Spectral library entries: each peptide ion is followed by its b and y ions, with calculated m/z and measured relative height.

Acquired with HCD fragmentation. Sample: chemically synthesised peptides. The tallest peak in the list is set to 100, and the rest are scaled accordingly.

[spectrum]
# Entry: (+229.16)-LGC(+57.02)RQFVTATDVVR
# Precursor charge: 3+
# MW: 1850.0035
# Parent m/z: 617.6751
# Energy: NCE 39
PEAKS
175.119: 58% = y1
274.187: 5% = y2
343.254: 9% = b1
358.707: 23% = b4++
373.256: 55% = y3
400.276: 7% = b2
422.737: 5% = b5++
488.283: 6% = y4
496.271: 8% = b6++
545.805: 9% = b7++
560.306: 11% = b3
589.330: 10% = y5
596.329: 13% = b8++
631.847: 9% = b9++
646.359: 2% = y11++
660.367: 13% = y6
682.371: 8% = b10++
716.407: 3% = b4
739.885: 100% = b11++
754.886: 6% = y13++
761.415: 32% = y7
789.419: 10% = b12++
838.953: 8% = b13++
860.484: 13% = y8
1007.552: 7% = y9
1135.611: 4% = y10
1478.762: 2% = b11

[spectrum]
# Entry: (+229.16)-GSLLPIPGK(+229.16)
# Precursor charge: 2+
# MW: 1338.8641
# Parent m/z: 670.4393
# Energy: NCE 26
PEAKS
287.192: 4% = b1
374.224: 7% = b2
376.276: 4% = y1
487.308: 24% = b3
530.350: 78% = y3
600.392: 100% = b4
643.434: 4% = y4
697.445: 3% = b5
740.487: 98% = y5
810.529: 42% = b6
853.571: 13% = y6
964.603: 2% = b8
966.655: 3% = y7
1053.687: 3% = y8

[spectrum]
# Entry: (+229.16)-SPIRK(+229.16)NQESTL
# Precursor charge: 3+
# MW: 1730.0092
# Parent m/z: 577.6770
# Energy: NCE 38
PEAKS
132.102: 35% = y1
233.150: 62% = y2
317.202: 100% = b1
320.182: 7% = y3
342.224: 22% = b4++
414.255: 7% = b2
520.853: 12% = b5++
527.339: 28% = b3
602.846: 9% = y8++
641.903: 5% = b7++
683.440: 7% = b4
706.425: 24% = b8++
707.914: 90% = y10++
749.941: 20% = b9++
800.465: 7% = b10++
1048.584: 6% = y7